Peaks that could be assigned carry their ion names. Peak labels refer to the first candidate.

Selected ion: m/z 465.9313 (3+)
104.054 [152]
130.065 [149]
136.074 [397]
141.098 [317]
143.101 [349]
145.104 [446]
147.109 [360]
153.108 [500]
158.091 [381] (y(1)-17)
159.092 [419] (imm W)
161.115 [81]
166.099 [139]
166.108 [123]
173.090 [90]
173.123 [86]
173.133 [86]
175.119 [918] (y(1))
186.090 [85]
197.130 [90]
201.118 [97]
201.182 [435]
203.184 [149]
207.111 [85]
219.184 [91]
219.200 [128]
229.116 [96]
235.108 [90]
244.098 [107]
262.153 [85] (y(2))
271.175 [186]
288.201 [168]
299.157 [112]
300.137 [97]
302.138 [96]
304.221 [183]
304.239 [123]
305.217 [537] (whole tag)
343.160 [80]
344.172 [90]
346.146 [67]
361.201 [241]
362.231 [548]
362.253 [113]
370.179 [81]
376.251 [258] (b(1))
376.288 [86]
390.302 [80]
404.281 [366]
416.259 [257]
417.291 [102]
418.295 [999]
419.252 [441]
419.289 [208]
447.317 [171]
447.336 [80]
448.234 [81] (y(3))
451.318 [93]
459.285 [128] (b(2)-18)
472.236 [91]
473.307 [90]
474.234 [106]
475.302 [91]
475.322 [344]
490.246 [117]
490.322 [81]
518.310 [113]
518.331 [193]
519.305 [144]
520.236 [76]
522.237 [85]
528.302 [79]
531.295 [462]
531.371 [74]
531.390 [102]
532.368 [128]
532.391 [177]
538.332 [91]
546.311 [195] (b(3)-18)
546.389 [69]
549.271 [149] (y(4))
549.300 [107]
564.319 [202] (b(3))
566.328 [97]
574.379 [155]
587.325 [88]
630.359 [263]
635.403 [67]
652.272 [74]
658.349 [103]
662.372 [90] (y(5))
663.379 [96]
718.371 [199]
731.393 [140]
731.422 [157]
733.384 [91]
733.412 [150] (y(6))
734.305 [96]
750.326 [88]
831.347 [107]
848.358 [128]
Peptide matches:
* [iTRAQ8plex]-ATSVALTWSR [confident, 99%]
Elemental formula: C55[13C]7H102N17[15N]O18
Monoisotopic mass: 1394.7825 Da
Protein: Contactin-1 (CNTN1, A0ABI7YJX7)
Location: 617-626
Species: Felis catus
Order not fixed by the main ion series: T2-S3

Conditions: This sample is of Felis catus origin. Sample details: time: 7 days post-infection. Protease used: trypsin. Measured on TripleTOF 5600.